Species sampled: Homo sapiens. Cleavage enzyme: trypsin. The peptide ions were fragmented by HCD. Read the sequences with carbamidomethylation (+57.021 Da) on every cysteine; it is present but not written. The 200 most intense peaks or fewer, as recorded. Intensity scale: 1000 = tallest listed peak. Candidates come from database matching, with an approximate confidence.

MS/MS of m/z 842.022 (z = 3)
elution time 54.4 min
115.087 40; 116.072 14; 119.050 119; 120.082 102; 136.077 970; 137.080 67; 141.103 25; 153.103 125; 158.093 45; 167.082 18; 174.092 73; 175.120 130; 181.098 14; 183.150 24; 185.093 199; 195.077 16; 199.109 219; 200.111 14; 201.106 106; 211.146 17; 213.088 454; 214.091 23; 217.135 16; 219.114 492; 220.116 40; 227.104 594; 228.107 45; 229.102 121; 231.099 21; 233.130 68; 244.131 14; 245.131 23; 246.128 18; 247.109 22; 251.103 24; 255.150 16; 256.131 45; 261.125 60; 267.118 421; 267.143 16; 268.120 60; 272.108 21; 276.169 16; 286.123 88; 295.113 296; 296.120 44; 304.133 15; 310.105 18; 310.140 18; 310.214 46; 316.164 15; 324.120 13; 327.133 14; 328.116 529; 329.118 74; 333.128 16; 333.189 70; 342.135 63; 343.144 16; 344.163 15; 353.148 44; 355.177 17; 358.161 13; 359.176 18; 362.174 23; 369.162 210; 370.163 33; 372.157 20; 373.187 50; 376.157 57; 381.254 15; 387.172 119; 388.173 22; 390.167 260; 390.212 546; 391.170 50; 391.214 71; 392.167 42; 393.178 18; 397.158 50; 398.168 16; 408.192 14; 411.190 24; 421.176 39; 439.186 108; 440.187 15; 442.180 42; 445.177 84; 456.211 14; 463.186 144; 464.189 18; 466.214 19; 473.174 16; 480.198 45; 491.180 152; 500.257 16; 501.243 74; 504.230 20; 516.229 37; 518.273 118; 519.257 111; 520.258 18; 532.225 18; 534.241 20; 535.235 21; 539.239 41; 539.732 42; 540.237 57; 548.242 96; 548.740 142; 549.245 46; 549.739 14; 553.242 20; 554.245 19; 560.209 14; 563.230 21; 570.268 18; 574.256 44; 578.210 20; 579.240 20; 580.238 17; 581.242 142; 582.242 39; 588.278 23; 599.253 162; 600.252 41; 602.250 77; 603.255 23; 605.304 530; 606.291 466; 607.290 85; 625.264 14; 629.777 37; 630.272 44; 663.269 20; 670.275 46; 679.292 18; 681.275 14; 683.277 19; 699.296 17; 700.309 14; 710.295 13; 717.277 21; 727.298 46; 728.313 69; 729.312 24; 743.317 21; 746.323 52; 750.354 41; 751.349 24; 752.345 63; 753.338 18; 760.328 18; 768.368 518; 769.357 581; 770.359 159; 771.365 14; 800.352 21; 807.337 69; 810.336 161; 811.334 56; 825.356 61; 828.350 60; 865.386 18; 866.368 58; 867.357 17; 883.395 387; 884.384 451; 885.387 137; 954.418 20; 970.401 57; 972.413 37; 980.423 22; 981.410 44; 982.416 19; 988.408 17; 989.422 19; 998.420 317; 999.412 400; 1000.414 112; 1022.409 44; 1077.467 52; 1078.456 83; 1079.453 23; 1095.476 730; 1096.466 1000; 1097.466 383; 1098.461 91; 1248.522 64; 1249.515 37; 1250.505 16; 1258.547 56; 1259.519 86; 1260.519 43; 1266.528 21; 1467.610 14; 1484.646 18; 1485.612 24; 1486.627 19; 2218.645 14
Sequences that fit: {"YMFPMGTPDPEYPDDYSQGGTR": 0.99}
Mods: none | Intensity explained: 57% | Protein: Alkaline phosphatase, germ cell type (ALPG, P10696) | Species: Homo sapiens | Measured neutral mass: 2523.044 Da
Identified fragments:
imm(Y) 136.077
y10 1095.476
internal-PE 227.104
y4 390.212
y6 605.304
internal-PDD 328.116
y7 768.368
internal-PD 213.088
a2 267.118
y8 883.395
y9 998.420
b2 295.113
internal-PEY 390.167
internal-TP 199.109
internal-PD-CO 185.093
internal-PMGTPD 599.253
b7-H2O 810.336
internal-YPDD 491.180
y1 175.120
internal-PM 229.102
internal-PMGT 387.172
y5 518.273
internal-PDPE 439.186
internal-PM-CO 201.106
imm(F) 120.082
y10^2+ 548.242
internal-PMG 286.123
y10-NH3 1078.456
internal-PDPEY 602.250
internal-PDD 13C 329.118
y5-NH3 501.243
y4 13C 391.214
y3 333.189
internal-YP-CO 233.130
imm(Y) 13C 137.080
b11-H2O 1248.522
b7 828.350
a2 13C 268.120
internal-YP 261.125
y8-NH3 866.368
b7-H2O 13C 811.334
y11 1258.547
y10-H2O 1077.467
internal-PEY 13C 391.170
y4-NH3 373.187
b6 727.298
b5 670.275
y1-NH3 158.093
internal-PE 13C 228.107
internal-GTP 256.131
b9-H2O 1022.409
y10-NH3^2+ 539.732
b3 442.180
internal-PMGTPD 13C 600.252
b4 539.239
y7-H2O 750.354
b11-H2O 13C 1249.515
y11^2+ 629.777
internal-YS 251.103
internal-TPDP 411.190
internal-PDPEY 13C 603.255
internal-FP 245.131
y6-NH3 588.278
y10-NH3 13C 1079.453
internal-PD 13C 214.091
internal-PMGT 13C 388.173
a7 800.352
b11 1266.528
internal-PEYPDD 717.277
internal-PEY-H2O 372.157
internal-PDDYS 578.210
y13 1484.646
y8-H2O 865.386
internal-PDP 310.140
internal-FP-CO 217.135
y2 276.169
y5-H2O 500.257
internal-PDPE 13C 440.187
y3-NH3 316.164
internal-TP-H2O 181.098
y13-NH3 1467.610
internal-TP 13C 200.111